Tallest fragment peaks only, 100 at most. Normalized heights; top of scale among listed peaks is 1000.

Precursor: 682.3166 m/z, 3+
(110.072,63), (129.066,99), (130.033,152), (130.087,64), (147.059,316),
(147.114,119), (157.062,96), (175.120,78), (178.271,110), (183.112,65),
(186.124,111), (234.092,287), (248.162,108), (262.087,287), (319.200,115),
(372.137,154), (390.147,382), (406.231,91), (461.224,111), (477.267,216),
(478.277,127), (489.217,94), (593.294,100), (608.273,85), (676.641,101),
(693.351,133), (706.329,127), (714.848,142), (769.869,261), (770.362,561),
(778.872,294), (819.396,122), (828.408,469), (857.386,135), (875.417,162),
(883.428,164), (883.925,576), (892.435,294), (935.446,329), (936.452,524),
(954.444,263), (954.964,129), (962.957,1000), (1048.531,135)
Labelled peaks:
m/z 147.114: y1 +K
m/z 248.162: y2 +T
m/z 319.200: y3 +A
m/z 406.231: y4 +S
m/z 477.267: y5 +A
m/z 693.351: y7 +TD
m/z 935.446: y9 +NQ
m/z 1048.531: y10 +L
m/z 593.294: y11^2+ +H
m/z 714.848: y13^2+ +QD
m/z 778.872: y14^2+ +Q
m/z 828.408: y15^2+ +V
m/z 892.435: y16^2+ +Q
m/z 262.087: b2 +C(+71.04)S
m/z 390.147: b3 +Q
m/z 489.217: b4 +V
m/z 130.087: y1-NH3
m/z 706.329: y13-NH3^2+
m/z 769.869: y14-H2O^2+
m/z 770.362: y14-NH3^2+
m/z 819.396: y15-H2O^2+
m/z 883.428: y16-H2O^2+
m/z 883.925: y16-NH3^2+
m/z 372.137: b3-H2O
m/z 147.059: a1
m/z 234.092: a2
m/z 461.224: a4
m/z 676.641: parent-NH3^3+
m/z 110.072: immonium H
Interpretation: C(+71.04)SQVQQDHLNQTDASATK
Match probability: 75%
Precursor neutral mass: 2043.928 Da

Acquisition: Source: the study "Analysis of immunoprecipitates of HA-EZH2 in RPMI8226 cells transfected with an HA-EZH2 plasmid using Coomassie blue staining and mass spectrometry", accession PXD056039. Sample organism: Homo sapiens. Sample details: strain: RPMI8226; material: myeloma cell line immunoprecipitate; genotype: transfected with HA-EZH2 plasmid; treatment: anti-HA immunoprecipitation (bait HA-EZH2); extract: anti-HA immunoprecipitate, SDS-PAGE gel band, trypsin digest. Digestion: trypsin. The measurements used LTQ Orbitrap as the mass spectrometer and HCD for fragmentation.